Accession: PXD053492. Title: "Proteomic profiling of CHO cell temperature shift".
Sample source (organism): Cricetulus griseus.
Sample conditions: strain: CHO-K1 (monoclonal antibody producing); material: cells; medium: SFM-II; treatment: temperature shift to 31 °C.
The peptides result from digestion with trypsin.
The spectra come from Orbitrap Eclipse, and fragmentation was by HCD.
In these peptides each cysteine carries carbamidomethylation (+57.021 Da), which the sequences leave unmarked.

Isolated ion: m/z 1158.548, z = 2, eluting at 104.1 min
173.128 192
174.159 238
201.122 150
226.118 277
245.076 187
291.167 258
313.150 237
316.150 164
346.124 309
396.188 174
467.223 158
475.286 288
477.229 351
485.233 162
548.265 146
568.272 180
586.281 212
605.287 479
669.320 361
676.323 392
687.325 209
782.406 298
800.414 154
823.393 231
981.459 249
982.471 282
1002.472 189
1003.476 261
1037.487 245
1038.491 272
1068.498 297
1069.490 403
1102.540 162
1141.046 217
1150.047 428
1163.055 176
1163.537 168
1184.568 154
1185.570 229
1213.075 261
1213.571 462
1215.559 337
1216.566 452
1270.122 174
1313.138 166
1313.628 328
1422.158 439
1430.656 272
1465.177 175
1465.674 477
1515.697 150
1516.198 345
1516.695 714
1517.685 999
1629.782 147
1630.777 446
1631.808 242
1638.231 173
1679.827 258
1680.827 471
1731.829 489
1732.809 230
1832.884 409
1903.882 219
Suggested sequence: PGASTATTISDVFSGTFAGAGESGK, high
Modified residues: none
Calculated monoisotopic mass: 2315.0917 Da
Intensity explained: 42%
Source protein: Coronin (Coro1b, G3I3Z5)
Protein positions: 423-447
Protein's organism: Cricetulus griseus
Measured neutral mass: 2315.081 Da
Residues whose order the peaks leave open: P1-A3, T5-A6, S10-D11, G15-T16, G21-E22, S23-K25
Fragment annotation: b3 = 226.118, y3 = 291.167, b4 = 313.150, int ISD = 316.150, b5-H2O = 396.188, b6-H2O = 467.223, y5 = 477.229, b6 = 485.233, y6 = 548.265, b7-H2O = 568.272, b7 = 586.281, y7 = 605.287, b8-H2O = 669.320, y8 = 676.323, b8 = 687.325, b9-H2O = 782.406, b9 = 800.414, y9 = 823.393, y11 = 981.459, y11 13C = 982.471, b11 = 1002.472, y22-NH3++ = 1037.487, y12 = 1068.498, precursor-NH3++ = 1150.047, y13 = 1215.559, y13 13C = 1216.566, y16 = 1516.695, y17 = 1629.782